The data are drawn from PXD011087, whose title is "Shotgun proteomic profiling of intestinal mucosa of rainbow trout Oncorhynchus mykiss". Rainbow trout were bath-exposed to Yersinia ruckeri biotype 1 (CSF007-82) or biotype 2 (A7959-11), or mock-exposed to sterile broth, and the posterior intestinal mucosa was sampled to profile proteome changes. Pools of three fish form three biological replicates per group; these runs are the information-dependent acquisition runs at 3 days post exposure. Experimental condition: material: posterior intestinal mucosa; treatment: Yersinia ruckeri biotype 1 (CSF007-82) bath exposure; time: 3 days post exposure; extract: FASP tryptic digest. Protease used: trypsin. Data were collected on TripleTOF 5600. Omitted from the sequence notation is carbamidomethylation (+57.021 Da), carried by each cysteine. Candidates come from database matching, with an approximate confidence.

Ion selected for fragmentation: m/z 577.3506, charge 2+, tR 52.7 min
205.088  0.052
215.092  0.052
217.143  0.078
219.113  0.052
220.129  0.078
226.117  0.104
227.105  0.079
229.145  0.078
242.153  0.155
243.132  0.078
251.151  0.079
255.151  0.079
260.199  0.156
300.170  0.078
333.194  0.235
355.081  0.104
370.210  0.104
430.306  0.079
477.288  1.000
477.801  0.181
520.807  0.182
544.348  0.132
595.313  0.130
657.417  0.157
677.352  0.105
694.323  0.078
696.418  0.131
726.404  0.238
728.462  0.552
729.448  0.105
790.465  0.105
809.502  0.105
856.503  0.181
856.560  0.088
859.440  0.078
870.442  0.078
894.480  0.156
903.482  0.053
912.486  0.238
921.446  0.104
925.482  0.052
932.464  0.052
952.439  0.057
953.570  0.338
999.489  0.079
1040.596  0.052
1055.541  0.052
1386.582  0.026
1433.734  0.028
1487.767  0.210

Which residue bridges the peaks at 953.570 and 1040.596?
A gap of 87.026 fits serine (S), residue mass 87.032.

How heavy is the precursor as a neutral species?
A neutral mass of 1152.687 Da follows from (m/z − 1.00728) × 2.

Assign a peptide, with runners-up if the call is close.
- ISPQALNAVIK	0.99

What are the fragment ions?
260.199 (y2); 430.306 (y4); 477.288 (y9 2+); 520.807 (y10 2+); 544.348 (y5); 595.313 (int PQALNA); 657.417 (y6); 728.462 (y7); 856.503 (y8); 953.570 (y9); 1040.596 (y10)

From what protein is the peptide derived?
Grancalcin (GCA, A0A8C7WIH6), residues 161 to 171.

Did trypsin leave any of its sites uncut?
No.